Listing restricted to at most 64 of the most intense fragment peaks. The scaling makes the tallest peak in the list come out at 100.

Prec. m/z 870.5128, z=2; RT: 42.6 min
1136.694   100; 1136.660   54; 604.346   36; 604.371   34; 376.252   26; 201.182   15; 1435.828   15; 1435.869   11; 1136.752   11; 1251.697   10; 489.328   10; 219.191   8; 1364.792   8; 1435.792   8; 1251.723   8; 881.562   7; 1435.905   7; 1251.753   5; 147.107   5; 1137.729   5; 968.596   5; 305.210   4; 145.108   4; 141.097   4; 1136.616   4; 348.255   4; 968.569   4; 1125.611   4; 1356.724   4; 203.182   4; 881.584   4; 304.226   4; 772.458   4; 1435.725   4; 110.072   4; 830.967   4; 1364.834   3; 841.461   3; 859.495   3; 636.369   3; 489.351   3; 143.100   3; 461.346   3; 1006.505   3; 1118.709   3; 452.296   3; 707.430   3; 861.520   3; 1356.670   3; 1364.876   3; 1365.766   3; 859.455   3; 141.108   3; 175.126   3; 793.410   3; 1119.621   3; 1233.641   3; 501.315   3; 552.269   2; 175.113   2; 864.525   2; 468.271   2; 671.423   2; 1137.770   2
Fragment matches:
ion	m/z
y5	501.315
y7	671.423
y9	881.562
y10	968.596
y12	1136.694
y13	1251.697
y14	1364.792
b1	376.252
b2	489.328
b3	604.371
b5	772.458
b6	859.495
y9-NH3	864.525
b6-H2O	841.461
a1	348.255
a2	461.346
precursor-H2O^2+	861.520
Top candidate: [+304.2054]-ALDPASPLGLALAAR - confident, 99%
PTMs: an iTRAQ 8-plex tag on the N-terminus; Calculated monoisotopic mass: 1739.0248 Da; Precursor error: -7.9 ppm; Explained intensity: 44%; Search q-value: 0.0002; Measured neutral mass: 1739.011 Da

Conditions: The sample derives from Felis catus. The sample: time: 7 days post-infection. Proteolysis: trypsin. Instrument = TripleTOF 5600.